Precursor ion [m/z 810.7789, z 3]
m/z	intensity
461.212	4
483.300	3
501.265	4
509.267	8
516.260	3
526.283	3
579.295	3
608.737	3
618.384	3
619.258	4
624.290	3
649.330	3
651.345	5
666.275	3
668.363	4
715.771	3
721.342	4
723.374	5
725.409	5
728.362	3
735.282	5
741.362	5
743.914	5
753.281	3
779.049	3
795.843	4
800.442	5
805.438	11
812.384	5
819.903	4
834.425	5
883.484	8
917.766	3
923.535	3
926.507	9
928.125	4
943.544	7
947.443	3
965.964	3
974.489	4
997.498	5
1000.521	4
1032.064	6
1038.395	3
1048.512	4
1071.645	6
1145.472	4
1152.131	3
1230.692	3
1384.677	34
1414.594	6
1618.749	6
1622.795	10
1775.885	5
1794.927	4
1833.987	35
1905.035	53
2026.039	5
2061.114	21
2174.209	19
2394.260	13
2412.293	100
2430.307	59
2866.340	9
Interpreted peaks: 618.384 is y5, 943.544 is y8, 1071.645 is y9, 743.914 is y13++, 800.442 is y14++, 1833.987 is y16, 1905.035 is y17, 2061.114 is y18, 2174.209 is y19, 725.409 is y19+++, 668.363 is b6, 509.267 is b4-NH3, 651.345 is b6-NH3, 926.507 is b8-H2O, 1794.927 is b16-H2O, 2026.039 is b18-NH3
Candidates, best first:
* QQIK(+27.99)AAYLQETGKPLDETLKK	70%
* (+27.99)-QQIKAAYLQETGKPLDETLKK	15%
Localization is not certain.
Source protein: Annexin A1 (ANXA1, P04083) | Precursor neutral mass: 2429.315 Da

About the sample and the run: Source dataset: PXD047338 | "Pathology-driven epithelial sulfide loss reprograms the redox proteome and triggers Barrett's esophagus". The sample is from Homo sapiens. Sample conditions: material: esophageal biopsy. The protease used was trypsin. These spectra were measured on timsTOF Pro 2.